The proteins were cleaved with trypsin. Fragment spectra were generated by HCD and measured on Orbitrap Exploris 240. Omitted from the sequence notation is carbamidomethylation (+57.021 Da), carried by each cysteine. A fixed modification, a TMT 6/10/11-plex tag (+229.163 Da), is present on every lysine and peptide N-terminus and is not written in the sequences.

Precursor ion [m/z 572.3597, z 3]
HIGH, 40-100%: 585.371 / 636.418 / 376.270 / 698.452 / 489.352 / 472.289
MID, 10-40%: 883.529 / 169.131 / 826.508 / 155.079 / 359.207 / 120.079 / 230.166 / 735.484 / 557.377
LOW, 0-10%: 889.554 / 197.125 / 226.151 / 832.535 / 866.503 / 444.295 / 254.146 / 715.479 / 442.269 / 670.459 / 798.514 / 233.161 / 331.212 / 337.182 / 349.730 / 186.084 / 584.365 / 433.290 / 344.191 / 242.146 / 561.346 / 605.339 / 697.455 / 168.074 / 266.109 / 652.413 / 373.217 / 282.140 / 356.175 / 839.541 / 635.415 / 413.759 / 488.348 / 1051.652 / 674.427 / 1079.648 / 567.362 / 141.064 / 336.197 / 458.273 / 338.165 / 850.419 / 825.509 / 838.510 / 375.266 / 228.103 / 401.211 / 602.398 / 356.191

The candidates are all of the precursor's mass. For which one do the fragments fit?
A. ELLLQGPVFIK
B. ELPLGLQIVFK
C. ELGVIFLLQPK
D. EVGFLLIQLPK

A: ELLLQGPVFIK.

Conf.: 99%
Fragment assignments: immonium F at 120.079, GP internal at 155.079, PV-CO internal at 169.131, QG internal at 186.084, PV internal at 197.125, whole tag at 230.166, LQ internal at 242.146, GPV internal at 254.146, a1 at 331.212, PVF internal at 344.191, b1 at 359.207, y1 at 376.270, GPVF internal at 401.211, a2 at 444.295, b2 at 472.289, y2 at 489.352, a3 at 557.377, b3-H2O at 567.362, b3 at 585.371, y3 at 636.418, a4 at 670.459, b4 at 698.452, y4 at 735.484, a5 at 798.514, b5 at 826.508, y5 at 832.535, b6-NH3 at 866.503, b6 at 883.529, y6 at 889.554, a8 at 1051.652, b8 at 1079.648